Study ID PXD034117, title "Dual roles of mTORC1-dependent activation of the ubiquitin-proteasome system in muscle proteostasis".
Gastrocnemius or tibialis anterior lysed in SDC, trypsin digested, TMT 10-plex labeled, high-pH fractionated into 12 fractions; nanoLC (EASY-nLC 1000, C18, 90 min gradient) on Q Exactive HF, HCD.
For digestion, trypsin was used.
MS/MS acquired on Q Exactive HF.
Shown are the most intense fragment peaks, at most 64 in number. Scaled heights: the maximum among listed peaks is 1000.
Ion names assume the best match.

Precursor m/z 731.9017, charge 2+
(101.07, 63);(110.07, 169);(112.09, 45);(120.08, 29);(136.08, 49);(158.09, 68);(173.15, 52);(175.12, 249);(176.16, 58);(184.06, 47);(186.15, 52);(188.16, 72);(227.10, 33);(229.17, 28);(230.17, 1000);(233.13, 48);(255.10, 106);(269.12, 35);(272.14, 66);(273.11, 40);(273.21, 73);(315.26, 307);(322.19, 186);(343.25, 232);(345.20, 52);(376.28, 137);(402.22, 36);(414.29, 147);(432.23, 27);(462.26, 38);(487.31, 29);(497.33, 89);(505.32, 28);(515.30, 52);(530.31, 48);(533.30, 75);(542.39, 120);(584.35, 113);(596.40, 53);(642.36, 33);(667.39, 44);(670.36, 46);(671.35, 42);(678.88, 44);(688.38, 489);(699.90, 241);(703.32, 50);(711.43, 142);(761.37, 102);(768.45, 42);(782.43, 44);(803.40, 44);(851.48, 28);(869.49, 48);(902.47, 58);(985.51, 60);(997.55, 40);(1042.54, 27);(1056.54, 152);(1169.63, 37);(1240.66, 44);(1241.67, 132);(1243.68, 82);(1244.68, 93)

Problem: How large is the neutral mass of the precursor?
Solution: Multiplying (m/z − 1.00728) by 2 gives a neutral mass of 1461.789 Da.

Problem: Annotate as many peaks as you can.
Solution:
101.07,immonium Q
112.09,immonium R-NH3
158.09,y1-NH3
175.12,y1
230.17,whole tag
272.14,y2-NH3
315.26,a1
343.25,b1
414.29,b2
497.33,b3-CH4SO
530.31,y4
596.40,b4-CH4SO
670.36,y6-H2O
671.35,y6-NH3
688.38,y6
699.90,precursor-CH4SO 2+
711.43,b5-CH4SO
768.45,b6-CH4SO
803.40,y7
869.49,b7-CH4SO
902.47,y8
985.51,y9-CH4SO
997.55,b8-CH4SO
1056.54,y10-CH4SO

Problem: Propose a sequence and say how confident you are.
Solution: [TMT6plex]-IAM[Oxidation]VDGTQINR (99%)

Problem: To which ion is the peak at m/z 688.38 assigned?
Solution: That's y6 at m/z 688.38, in other words the last 6 residues (GTQINR), charge 1+.

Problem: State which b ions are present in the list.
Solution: b1 and b2.

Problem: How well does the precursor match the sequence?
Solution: The computed m/z is 731.8979; the error is therefore +5.2 ppm.